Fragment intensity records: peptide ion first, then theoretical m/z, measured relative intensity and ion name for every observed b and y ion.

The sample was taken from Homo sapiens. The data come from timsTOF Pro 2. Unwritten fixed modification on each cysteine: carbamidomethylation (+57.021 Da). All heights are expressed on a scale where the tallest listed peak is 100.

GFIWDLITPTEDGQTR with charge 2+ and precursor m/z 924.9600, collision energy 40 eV
318.181 [41] (b3), 576.274 [100] (y5), 619.287 [32] (b5), 732.372 [78] (b6),
845.456 [38] (b7), 903.417 [68] (y8), 946.503 [32] (b8), 1004.464 [58] (y9),
1043.556 [37] (b9), 1117.548 [20] (y10), 1230.632 [46] (y11), 1345.659 [20] (y12)

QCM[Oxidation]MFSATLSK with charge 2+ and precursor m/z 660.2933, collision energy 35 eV
234.145 [35] (y2), 289.096 [74] (b2), 436.132 [54] (b3), 448.277 [48] (y4),
519.314 [28] (y5), 567.172 [20] (b4), 606.346 [100] (y6), 714.241 [11] (b5),
753.414 [56] (y7), 872.310 [26] (b7), 884.455 [35] (y8), 973.358 [19] (b8),
1031.490 [37] (y9)

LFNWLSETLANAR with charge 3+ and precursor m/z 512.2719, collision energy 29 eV
360.199 [78] (y3), 375.203 [100] (b3), 431.225 [62] (y8++), 431.236 [80] (y4),
544.320 [93] (y5), 580.807 [69] (y10++), 645.368 [66] (y6), 674.366 [54] (b5),
861.442 [64] (y8), 890.441 [56] (b7), 974.527 [53] (y9)

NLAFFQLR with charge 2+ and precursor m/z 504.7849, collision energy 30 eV
228.134 [27] (b2), 299.171 [44] (b3), 563.330 [49] (y4), 710.398 [48] (y5),
781.436 [100] (y6), 894.520 [29] (y7)

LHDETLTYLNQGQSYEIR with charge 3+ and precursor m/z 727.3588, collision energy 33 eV
490.743 [84] (y8++), 543.777 [78] (b9++), 580.309 [33] (y4), 664.828 [63] (b11++),
667.341 [100] (y5), 709.352 [85] (b6), 795.400 [38] (y6), 810.399 [28] (b7),
852.421 [68] (y7), 973.463 [50] (b8), 980.480 [23] (y8), 1086.547 [28] (b9),
1094.522 [5] (y9)

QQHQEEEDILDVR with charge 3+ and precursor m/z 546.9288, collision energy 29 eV
274.187 [63] (y2), 389.214 [75] (y3), 390.667 [55] (b6++), 394.183 [29] (b3),
502.298 [77] (y4), 512.702 [36] (b8++), 522.242 [32] (b4), 569.244 [45] (b9++),
615.382 [100] (y5), 651.285 [39] (b5), 730.409 [84] (y6), 780.327 [21] (b6),
859.452 [57] (y7), 909.370 [35] (b7), 1024.397 [42] (b8), 1137.481 [31] (b9)